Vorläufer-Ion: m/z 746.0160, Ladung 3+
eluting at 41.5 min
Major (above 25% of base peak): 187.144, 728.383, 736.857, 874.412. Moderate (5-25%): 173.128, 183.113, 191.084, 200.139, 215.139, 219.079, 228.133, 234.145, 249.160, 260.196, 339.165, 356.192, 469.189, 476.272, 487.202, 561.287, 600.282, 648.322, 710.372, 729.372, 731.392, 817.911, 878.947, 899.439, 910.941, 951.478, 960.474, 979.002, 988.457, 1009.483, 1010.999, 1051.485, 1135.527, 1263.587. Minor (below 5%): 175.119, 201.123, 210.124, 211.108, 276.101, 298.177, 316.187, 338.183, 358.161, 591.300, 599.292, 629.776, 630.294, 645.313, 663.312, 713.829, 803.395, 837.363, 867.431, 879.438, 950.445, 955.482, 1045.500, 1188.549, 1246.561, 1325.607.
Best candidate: M[+15.9949]AGYYPLVHHTLGSQDTDSK (0.90)
Theoretical neutral mass: 2235.0266 Da; Precursor error: -0.2 ppm; Share of listed intensity explained: 13%; Cleavages seen: 10 of 19; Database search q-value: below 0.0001; From protein: 5'-nucleotidase domain-containing protein 1 (Nt5dc1, Q8C5P5); Residues: 442-461; Order not fixed by the main ion series: M1-A2, P6-V8, G13-D18, S19-K20
Explained peaks:
191.084 → a2
219.079 → b2
234.145 → y2
276.101 → b3
663.312 → y12 2+
817.911 → y15 2+
837.363 → y8
899.439 → y16 2+
950.445 → y9
1009.483 → y18 2+
1051.485 → y10
1188.549 → y11
1325.607 → y12

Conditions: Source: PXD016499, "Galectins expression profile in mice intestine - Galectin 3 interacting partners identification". Sample origin: Mus musculus. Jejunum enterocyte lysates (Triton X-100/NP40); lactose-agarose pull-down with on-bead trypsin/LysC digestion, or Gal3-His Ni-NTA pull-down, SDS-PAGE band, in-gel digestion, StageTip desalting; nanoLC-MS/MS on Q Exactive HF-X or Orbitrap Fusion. Protease: trypsin. The experiment used HCD for fragmentation.